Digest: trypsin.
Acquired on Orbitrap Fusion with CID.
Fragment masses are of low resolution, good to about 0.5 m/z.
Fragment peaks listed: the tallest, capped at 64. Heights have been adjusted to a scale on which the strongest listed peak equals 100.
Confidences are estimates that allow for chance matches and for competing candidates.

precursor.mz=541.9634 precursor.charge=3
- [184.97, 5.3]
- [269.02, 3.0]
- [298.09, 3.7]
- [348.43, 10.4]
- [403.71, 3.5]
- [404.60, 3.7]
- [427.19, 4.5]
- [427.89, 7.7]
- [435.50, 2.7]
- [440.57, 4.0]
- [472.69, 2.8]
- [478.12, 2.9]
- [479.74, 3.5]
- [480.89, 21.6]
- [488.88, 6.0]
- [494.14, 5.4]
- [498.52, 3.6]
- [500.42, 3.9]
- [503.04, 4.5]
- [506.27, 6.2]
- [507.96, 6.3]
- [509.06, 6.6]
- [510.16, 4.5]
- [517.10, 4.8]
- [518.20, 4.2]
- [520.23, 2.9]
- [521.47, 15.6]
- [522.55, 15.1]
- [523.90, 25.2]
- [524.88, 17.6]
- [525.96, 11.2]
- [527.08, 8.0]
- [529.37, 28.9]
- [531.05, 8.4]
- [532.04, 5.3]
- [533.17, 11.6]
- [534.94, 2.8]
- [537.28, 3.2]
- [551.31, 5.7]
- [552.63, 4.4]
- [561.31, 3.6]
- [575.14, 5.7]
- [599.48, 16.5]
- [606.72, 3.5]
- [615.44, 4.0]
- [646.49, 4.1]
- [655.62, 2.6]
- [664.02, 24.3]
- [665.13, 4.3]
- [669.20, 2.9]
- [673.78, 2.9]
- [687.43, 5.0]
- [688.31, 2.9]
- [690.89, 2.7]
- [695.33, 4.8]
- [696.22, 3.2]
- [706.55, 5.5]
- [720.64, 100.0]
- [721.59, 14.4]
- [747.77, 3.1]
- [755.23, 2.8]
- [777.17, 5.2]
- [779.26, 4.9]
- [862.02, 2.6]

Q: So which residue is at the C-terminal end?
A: Alanine (A)

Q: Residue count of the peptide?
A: The peptide has 14 residues.

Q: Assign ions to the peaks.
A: 695.33 [y6] | 348.43 [y6^2] | 599.48 [y10^2] | 664.02 [y11^2] | 720.64 [y12^2] | 480.89 [y12^3] | 298.09 [b3] | 427.19 [b4] | 687.43 [b6] | 688.31 [b6 M+1]

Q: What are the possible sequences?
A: ALLEFLIEPAYHHA, probability 0.99

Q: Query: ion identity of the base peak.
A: m/z 720.64: y12^2, the last 12 residues (LEFLIEPAYHHA), charge 2+.

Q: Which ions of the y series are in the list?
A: y6, y10, y11 and y12.

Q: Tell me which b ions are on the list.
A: b3, b4 and b6.